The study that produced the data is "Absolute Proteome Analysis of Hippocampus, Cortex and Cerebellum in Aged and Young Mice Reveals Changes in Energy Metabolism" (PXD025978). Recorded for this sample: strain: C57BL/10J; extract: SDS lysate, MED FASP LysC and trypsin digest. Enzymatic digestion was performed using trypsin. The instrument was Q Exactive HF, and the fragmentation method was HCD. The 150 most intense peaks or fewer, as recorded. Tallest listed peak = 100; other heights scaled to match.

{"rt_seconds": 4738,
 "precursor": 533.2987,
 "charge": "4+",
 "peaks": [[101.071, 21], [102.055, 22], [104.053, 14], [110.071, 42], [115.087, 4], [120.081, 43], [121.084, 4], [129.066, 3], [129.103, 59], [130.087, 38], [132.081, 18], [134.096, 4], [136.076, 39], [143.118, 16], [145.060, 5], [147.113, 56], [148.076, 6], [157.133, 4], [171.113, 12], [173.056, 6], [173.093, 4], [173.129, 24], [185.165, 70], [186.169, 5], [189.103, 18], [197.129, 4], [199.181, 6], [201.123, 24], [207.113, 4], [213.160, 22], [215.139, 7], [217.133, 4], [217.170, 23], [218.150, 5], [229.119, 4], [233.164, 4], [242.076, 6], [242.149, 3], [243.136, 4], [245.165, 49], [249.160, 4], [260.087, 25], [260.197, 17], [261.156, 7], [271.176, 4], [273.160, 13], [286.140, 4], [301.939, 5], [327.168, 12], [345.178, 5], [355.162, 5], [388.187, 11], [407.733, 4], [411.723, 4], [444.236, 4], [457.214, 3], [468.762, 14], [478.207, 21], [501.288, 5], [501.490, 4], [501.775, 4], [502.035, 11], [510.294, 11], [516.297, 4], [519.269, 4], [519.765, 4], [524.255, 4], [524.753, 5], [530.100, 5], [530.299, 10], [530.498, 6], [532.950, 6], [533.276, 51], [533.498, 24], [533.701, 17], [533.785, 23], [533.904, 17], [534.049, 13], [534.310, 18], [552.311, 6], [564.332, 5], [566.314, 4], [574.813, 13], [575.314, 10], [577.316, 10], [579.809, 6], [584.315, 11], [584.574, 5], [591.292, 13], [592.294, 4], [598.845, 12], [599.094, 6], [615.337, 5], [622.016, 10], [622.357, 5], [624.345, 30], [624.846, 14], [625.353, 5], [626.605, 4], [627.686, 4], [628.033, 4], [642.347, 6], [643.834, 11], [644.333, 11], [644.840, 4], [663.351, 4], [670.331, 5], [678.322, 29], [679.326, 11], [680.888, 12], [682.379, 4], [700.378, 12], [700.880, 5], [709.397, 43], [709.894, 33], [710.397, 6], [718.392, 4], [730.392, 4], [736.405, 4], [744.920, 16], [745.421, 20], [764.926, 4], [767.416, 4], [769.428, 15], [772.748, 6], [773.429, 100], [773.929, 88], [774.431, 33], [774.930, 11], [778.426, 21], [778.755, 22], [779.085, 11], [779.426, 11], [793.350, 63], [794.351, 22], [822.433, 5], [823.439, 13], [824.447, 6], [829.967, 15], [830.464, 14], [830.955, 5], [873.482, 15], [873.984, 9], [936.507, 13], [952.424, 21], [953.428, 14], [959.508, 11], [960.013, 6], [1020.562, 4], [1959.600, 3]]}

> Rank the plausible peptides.
1. VLGDSLGAGIVEHLSRHELK - high, 99%

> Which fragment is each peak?
y14^2+ at 773.429 | y14^2+ isotope at 773.929 | a2 at 185.165 | y1-H2O at 129.103 | y1 at 147.113 | y12^2+ at 709.397 | H immonium at 110.071 | y1-NH3 at 130.087 | y12^2+ isotope at 709.894 | y14^2+ 2nd isotope at 774.431 | y10^2+ at 624.345 | int(GDS) at 260.087 | E immonium at 102.055 | b2 at 213.160 | y13^2+ isotope at 745.421 | y2 at 260.197 | y13^2+ at 744.920 | y16^2+ at 873.482 | y15^2+ at 829.967 | y6 at 769.428 | y15^2+ isotope at 830.464 | y10^2+ isotope at 624.846 | y9^2+ at 574.813 | y11^2+ at 680.888 | y18^2+ at 959.508 | y8^2+ at 510.294 | y14^2+ 3rd isotope at 774.930 | y9^2+ isotope at 575.314 | y16^2+ isotope at 873.984 | int(GDS-H2O) at 242.076 | y18^2+ isotope at 960.013 | y12^2+ 2nd isotope at 710.397 | b7 at 642.347 | y10-H2O^2+ at 615.337 | a2 isotope at 186.169 | y10^2+ 2nd isotope at 625.353 | y8-H2O^2+ at 501.288 | y14-NH3^2+ at 764.926 | int(LGD) at 286.140 | y13-NH3^2+ at 736.405 | y8-NH3^2+ at 501.775 | int(LGA) at 242.149